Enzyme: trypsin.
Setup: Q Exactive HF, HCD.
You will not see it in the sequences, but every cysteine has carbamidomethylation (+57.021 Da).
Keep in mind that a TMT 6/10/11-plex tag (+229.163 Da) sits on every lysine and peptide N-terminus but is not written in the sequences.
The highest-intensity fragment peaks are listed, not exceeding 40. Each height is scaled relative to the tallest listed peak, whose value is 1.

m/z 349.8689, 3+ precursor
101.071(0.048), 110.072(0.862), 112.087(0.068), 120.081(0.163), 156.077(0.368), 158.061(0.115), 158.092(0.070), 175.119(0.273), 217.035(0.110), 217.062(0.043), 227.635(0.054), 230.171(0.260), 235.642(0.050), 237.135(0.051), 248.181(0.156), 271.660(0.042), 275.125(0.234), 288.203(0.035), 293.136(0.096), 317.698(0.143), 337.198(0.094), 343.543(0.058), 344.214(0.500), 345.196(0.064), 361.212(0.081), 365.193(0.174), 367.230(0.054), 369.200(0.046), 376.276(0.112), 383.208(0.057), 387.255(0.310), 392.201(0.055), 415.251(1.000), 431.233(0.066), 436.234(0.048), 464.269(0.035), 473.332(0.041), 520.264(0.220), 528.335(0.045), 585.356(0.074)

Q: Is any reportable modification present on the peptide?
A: None.

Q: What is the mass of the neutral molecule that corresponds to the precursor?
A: (m/z − 1.00728) × 3 = 1046.585 Da.

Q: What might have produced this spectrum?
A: NALGAVHH
How sure: 0.99

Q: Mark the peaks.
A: imm. H = 110.072; y1 = 156.077; intact tag = 230.171; VH internal = 237.135; y2-H2O = 275.125; y2 = 293.136; b1 = 344.214; GAVH internal = 365.193; a2 = 387.255; y3 = 392.201; b2 = 415.251; y5 = 520.264; b3 = 528.335; b4 = 585.356

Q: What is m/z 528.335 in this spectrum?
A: The identity of the m/z 528.335 peak is b3: the first 3 residues (NAL), charge 1+.

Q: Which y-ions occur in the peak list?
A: y1, y2, y3 and y5.

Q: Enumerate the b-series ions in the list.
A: b1, b2, b3 and b4.

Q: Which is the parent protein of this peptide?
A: Neuronal cell adhesion molecule (Nrcam, P97686), residues 344 to 351 (shared; other genes: 4).